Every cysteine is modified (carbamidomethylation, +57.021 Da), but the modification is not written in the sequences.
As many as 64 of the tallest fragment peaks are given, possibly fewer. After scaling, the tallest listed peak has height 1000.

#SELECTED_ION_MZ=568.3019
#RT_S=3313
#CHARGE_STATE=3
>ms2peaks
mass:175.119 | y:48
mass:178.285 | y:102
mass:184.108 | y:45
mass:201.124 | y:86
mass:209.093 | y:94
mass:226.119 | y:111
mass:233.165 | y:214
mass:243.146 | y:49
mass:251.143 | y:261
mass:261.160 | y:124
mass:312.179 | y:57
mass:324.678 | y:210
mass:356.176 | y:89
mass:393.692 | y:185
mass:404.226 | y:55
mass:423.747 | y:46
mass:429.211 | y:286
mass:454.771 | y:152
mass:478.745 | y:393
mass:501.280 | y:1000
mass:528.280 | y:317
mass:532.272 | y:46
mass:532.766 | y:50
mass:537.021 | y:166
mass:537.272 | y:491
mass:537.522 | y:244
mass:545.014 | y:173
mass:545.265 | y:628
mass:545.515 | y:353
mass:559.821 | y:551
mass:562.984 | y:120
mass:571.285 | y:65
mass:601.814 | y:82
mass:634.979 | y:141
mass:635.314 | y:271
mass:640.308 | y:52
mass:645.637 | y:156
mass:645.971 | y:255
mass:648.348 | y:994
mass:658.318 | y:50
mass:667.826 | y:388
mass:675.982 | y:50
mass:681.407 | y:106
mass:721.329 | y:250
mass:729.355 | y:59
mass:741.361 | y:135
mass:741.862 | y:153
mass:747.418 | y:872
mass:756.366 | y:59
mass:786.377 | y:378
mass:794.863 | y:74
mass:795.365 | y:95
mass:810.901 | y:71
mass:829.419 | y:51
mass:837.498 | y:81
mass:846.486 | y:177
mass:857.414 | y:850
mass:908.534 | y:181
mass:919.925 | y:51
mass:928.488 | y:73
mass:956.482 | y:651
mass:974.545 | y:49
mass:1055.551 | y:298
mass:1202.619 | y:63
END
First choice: RGEDISAGAVVFPAGTR (firm)
Modified residues: none | Elemental formula: C73H119N23O24 | Calculated mass: 1701.8798 Da | Error: +2.4 ppm | Matched intensity: 56% | Source protein: Molybdopterin molybdenumtransferase (moeA, P12281) | Protein positions: 139-155 | Taxon: Escherichia coli | Measured neutral mass: 1701.884 Da | Order taken from the database: R1-I5, A14-T16
Assigned peaks: 175.119 (y_1+); 201.124 (IS internal); 226.119 (PAG internal); 251.143 (y_5++); 324.678 (y_6++); 356.176 (b_7-H2O++); 393.692 (b_8++); 404.226 (y_4+); 423.747 (y_8++); 429.211 (b_9++); 478.745 (b_10++); 501.280 (y_5+); 528.280 (b_11++); 571.285 (b_5+); 601.814 (b_12++); 640.308 (b_6-H2O+); 648.348 (y_6+); 658.318 (b_6+); 729.355 (b_7+); 747.418 (y_7+); 786.377 (b_8+); 829.419 (a_9+); 846.486 (y_8+); 857.414 (b_9+); 928.488 (a_10+); 956.482 (b_10+); 974.545 (y_10+); 1055.551 (b_11+); 1202.619 (b_12+)

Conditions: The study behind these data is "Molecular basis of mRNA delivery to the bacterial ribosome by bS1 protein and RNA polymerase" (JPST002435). The sample was obtained from Escherichia coli. The sample: fraction: peptide SEC fraction 10. Digestion enzyme: trypsin. Acquisition details: instrument Orbitrap Fusion Lumos, fragmentation HCD.